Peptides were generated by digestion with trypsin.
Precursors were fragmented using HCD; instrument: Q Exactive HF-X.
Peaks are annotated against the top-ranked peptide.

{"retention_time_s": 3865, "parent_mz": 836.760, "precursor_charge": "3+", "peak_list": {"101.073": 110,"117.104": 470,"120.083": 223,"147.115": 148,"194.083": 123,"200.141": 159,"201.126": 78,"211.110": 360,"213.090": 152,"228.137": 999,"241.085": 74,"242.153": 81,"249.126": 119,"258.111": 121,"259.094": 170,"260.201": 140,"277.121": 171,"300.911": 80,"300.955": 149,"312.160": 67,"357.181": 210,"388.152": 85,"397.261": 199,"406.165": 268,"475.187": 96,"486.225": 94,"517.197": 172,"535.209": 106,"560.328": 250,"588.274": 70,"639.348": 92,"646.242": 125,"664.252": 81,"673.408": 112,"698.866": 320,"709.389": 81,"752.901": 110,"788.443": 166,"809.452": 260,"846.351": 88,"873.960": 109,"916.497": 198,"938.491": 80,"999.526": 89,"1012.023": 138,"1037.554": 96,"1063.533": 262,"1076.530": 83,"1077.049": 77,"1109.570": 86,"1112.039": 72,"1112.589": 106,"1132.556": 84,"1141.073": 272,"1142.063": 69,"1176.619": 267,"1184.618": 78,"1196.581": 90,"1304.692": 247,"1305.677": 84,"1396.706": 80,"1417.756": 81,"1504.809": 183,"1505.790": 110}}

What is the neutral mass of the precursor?
The calculation (m/z − 1.00728) × 3 returns 2507.258 Da.

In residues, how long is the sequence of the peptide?
20 residues long.

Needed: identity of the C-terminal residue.
The residue is lysine (K).

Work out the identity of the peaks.
101.073 → imm(Q)
120.083 → imm(F)
147.115 → y1
200.141 → a2
201.126 → internal LS
211.110 → b2-NH3
228.137 → b2
241.085 → internal EE-H2O
242.153 → internal LQ
249.126 → internal EF-CO
258.111 → internal QE
259.094 → internal EE
260.201 → y2
277.121 → internal EF
357.181 → b3
388.152 → internal EEF-H2O
397.261 → y3
406.165 → internal EEF
486.225 → b4
535.209 → internal EEFE
560.328 → y4
673.408 → y5
709.389 → y11++
752.901 → y12++
788.443 → y6
809.452 → y13++
873.960 → y14++
916.497 → y7
938.491 → y15++
1012.023 → y16++
1063.533 → y8
1076.530 → y17++
1132.556 → y18-NH3++
1141.073 → y18++
1176.619 → y9
1196.581 → y19-NH3++
1304.692 → y10
1417.756 → y11
1504.809 → y12

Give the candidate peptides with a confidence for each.
VQEEFEELSLQLM[Oxidation]QDIYHLK (99%)